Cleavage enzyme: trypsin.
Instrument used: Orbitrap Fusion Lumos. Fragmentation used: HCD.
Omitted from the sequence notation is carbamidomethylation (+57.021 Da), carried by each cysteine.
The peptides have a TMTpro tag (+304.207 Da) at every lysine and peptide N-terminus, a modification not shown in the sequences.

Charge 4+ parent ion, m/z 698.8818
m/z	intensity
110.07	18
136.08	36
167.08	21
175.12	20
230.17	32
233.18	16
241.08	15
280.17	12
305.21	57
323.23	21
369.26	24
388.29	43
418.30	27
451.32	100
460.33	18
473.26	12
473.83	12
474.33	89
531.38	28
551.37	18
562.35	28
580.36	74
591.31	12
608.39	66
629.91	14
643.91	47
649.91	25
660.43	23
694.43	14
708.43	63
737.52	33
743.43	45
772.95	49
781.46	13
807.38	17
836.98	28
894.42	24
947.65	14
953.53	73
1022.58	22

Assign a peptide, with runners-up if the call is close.
KPLPGNAEEQPS(ph)LYEK
Estimated confidence: near certain

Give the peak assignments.
m/z 451.32: y1 +K
m/z 580.36: y2 +E
m/z 743.43: y3 +Y
m/z 737.52: b1 +K
m/z 369.26: b1++
m/z 947.65: b3 +PL
m/z 474.33: b3++
m/z 551.37: b5++ +PG
m/z 608.39: b6++ +N
m/z 643.91: b7++ +A
m/z 708.43: b8++ +E
m/z 772.95: b9++ +E
m/z 836.98: b10++ +Q
m/z 562.35: y2-H2O
m/z 1022.58: y6-H3PO4
m/z 136.08: Y immonium
m/z 305.21: tag ion

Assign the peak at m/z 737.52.
What appears at m/z 737.52 is b1, namely the first residue (K), charge 1+.

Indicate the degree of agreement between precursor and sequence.
A theoretical m/z of 698.8818 puts the error at +0.1 ppm.

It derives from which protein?
Novel acetylcholine receptor chaperone (TMEM35A, Q53FP2), residues 143 to 158.